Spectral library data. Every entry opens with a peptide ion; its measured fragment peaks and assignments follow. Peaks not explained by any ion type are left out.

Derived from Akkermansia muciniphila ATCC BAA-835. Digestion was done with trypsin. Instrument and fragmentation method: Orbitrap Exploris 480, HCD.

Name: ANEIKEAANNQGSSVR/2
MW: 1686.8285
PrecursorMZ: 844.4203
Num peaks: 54
169.061 45 b2-NH3+
175.119 107 y1+
186.087 240 b2+
242.186 72 int. IK
244.093 45 int. NE
274.187 24 y2+
287.135 42 a3+
298.103 103 b3-NH3+
315.130 986 b3+
329.182 19 int. KEA
357.177 40 int. NEI
361.219 46 y3+
371.228 27 int. EIK
400.219 114 a4+
411.187 74 b4-NH3+
428.214 219 b4+
448.251 40 y4+
505.273 140 y5+
556.312 28 b5+
616.308 26 y6-NH3+
622.308 35 y12-NH3++
630.818 410 y12++
633.332 89 y6+
657.354 28 a6+
667.340 85 b6-H2O+
668.332 32 b6-NH3+
678.850 30 y13-NH3++
685.352 241 b6+
687.360 272 y13++
728.394 21 a7+
739.356 20 b7-NH3+
742.876 53 y14-H2O++
747.374 142 y7+
751.882 104 y14++
756.388 149 b7+
800.393 23 y15-NH3++
808.903 60 y15++
835.418 157 prec-H2O++
835.910 337 prec-NH3++
861.418 312 y8+
915.426 24 y9-NH3+
932.455 515 y9+
941.469 26 b9+
986.465 33 y10-NH3+
1003.491 733 y10+
1055.512 18 b10+
1114.524 58 y11-H2O+
1115.514 61 y11-NH3+
1132.534 999 y11+
1183.564 22 b11+
1243.604 69 y12-NH3+
1260.629 674 y12+
1373.714 88 y13+
1502.757 23 y14+
Probability: 99%

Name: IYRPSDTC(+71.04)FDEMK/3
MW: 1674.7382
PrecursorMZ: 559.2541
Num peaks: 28
102.055 234 E immonium
104.053 119 M immonium
120.081 403 F immonium
129.102 616 y1-H2O+
130.086 149 y1-NH3+
136.076 336 Y immonium
147.113 310 y1+
245.076 82 int. DE
249.160 193 a2+
278.153 411 y2+
320.173 95 int. YR
389.189 155 y3-H2O+
392.144 163 int. FDE
407.196 160 y3+
417.214 99 b7++
433.258 240 b3+
522.223 403 y4+
669.291 705 y5+
700.301 356 y11++
732.368 752 b6+
772.829 205 y12-H2O++
773.319 130 y12-NH3++
781.835 999 y12++
815.404 196 b7-H2O+
833.414 476 b7+
843.337 350 y6+
944.379 131 y7+
1007.461 103 b8+
Probability: 90%

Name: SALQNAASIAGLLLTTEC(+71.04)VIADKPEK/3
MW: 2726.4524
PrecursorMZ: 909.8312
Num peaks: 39
101.071 363 Q immonium
129.102 707 y1-H2O+
131.082 343 a2+
159.077 495 b2+
186.088 212 int. NA
227.102 155 int. PE
242.150 915 y4-H2O++
243.108 219 int. QN
254.150 167 b3-H2O+
272.161 594 b3+
356.194 152 int. LQN
373.208 794 y3+
400.221 295 b4+
497.233 323 b5-NH3+
501.304 703 y4+
567.285 189 b6-H2O+
568.272 450 b6-NH3+
616.331 258 y5+
639.313 156 b7-NH3+
687.368 572 y6+
800.450 461 y7+
815.936 181 y14++
899.517 204 y8+
900.996 403 y16++
901.496 499 y16++ isotope
927.500 179 b10+
936.514 730 y17++
993.058 270 y18++
1036.573 626 y19++
1072.091 675 y20++
1073.563 553 y9+
1107.610 318 y21++
1164.635 425 y22++
1202.621 423 y10+
1220.142 192 y23-NH3++
1303.659 580 y11+
1404.707 999 y12+
1517.791 633 y13+
1630.889 343 y14+
Probability: 90%